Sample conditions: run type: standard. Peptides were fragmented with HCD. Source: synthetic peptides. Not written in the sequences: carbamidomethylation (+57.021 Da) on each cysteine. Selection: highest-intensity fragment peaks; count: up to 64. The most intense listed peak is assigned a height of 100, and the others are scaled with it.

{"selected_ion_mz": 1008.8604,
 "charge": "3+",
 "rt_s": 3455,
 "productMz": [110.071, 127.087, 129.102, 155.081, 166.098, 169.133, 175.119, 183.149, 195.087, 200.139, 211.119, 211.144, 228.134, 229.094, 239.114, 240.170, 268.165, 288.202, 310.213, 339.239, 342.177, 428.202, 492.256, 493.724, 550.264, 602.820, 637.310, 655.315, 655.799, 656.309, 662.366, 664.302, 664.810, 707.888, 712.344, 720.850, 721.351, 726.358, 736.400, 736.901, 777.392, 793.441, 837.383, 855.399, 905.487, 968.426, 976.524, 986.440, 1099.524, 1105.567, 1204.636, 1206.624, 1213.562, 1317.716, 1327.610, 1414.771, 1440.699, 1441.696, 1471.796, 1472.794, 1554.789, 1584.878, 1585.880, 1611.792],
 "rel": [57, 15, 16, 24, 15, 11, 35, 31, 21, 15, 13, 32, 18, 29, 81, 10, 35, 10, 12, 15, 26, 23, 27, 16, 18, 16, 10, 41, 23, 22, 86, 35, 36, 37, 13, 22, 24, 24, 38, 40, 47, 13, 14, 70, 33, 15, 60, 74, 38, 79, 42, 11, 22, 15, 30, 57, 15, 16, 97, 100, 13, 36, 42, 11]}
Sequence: HTGPVYAEMINNLLGPLVEAKDCTLIR 99%
Elemental formula: C133H218N36O40S2 | Monoisotopic mass: 3023.5572 Da | Precursor mass error: +0.7 ppm | Explained intensity: 92% | Bond coverage: 21 of 26 | Residues whose order the peaks leave open: H1-T2, G3-V5, C23-L25
Identified fragments:
ion	m/z
y1+ +R	175.119
y2+ +I	288.202
y5+ +CTL	662.366
y6+ +D	777.392
y7+ +K	905.487
y8+ +A	976.524
y9+ +E	1105.567
y10+ +V	1204.636
y10++	602.820
y11+ +L	1317.716
y12+ +P	1414.771
y12++	707.888
y13+ +G	1471.796
y13++	736.400
y14+ +L	1584.878
b2+ +HT	239.114
b5+ +GPV	492.256
b6+ +Y	655.315
b7+ +A	726.358
b8+ +E	855.399
b8++	428.202
b9+ +M	986.440
b9++	493.724
b10+ +I	1099.524
b10++	550.264
b11+ +N	1213.562
b12+ +N	1327.610
b12++	664.302
b13+ +L	1440.699
b13++	720.850
b6-H2O+	637.310
b8-H2O+	837.383
b9-H2O+	968.426
b12-NH3++	655.799
b13-NH3++	712.344
a2+	211.119
internal GP-CO	127.087
internal GP	155.081
internal PL-CO	183.149
internal AK	200.139
internal PL	211.144
internal IN	228.134
internal NN	229.094
internal LGP	268.165
internal PLV	310.213
internal INN	342.177
imm H	110.071
b12++ isotope	664.810
b13++ isotope	721.351
y13++ isotope	736.901
b13+ isotope	1441.696
y13+ isotope	1472.794
y14+ isotope	1585.880